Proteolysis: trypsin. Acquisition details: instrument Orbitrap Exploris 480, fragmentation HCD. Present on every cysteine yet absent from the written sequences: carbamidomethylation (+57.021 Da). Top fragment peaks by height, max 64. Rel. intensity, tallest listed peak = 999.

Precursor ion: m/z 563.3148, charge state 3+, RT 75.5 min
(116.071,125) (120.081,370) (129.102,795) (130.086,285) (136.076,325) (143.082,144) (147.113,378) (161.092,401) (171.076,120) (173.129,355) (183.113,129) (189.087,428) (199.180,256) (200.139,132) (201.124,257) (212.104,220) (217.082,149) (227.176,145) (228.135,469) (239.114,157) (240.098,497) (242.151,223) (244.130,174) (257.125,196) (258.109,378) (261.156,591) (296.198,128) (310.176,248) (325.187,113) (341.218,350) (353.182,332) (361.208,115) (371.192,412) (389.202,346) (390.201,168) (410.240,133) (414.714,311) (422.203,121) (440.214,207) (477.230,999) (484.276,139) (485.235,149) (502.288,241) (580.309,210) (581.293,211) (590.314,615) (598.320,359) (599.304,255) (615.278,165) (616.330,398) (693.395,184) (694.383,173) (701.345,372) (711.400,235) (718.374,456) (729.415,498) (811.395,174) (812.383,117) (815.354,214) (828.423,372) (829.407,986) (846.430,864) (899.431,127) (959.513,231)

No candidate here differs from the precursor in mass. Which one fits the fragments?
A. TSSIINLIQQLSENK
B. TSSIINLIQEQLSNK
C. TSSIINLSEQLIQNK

Answer A: TSSIINLIQQLSENK.

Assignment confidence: confident
Fragment annotation:
- y_1-H2O, 129.102
- y_1-NH3, 130.086
- y_1, 147.113
- a_2, 161.092
- b_2-H2O, 171.076
- internal-SI-CO, 173.129
- internal-SI-H2O, 183.113
- b_2, 189.087
- internal-II-CO, 199.180
- internal-IN-CO, 200.139
- internal-SI, 201.124
- internal-SE, 217.082
- internal-II, 227.176
- internal-IN, 228.135
- internal-IQ, 242.151
- y_2-NH3, 244.130
- internal-QQ, 257.125
- b_3-H2O, 258.109
- y_2, 261.156
- internal-IIN, 341.218
- a_4, 361.208
- b_4-H2O, 371.192
- b_4, 389.202
- y_3, 390.201
- y_7-H2O²⁺, 414.714
- y_4, 477.230
- b_5-H2O, 484.276
- b_5, 502.288
- y_5, 590.314
- b_6-H2O, 598.320
- b_6-NH3, 599.304
- b_6, 616.330
- y_6-NH3, 701.345
- b_7-H2O, 711.400
- y_6, 718.374
- b_7, 729.415
- y_7-H2O, 828.423
- y_7-NH3, 829.407
- y_7, 846.430
- y_8, 959.513